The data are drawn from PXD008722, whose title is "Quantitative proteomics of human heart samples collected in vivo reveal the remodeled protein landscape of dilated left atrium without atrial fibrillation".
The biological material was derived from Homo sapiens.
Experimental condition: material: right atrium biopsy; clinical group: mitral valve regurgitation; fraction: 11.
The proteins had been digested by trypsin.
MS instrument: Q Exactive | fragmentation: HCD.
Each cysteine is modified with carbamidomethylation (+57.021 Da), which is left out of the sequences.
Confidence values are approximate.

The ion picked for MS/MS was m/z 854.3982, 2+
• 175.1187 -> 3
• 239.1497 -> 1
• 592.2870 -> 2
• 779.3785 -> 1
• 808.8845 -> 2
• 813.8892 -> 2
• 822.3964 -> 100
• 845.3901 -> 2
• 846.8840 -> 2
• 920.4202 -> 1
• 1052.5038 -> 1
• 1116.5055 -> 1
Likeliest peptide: VREGGAAM(ox)AAGESMAQR [0.60]
Precursor neutral mass: 1706.782 Da
Fragment assignments:
- y1, 175.12
- y5, 592.29
- y9, 920.42
- b12, 1116.51
- b2-NH3, 239.15
- parent-CH4SO(2+), 822.40
- parent-H2O(2+), 845.39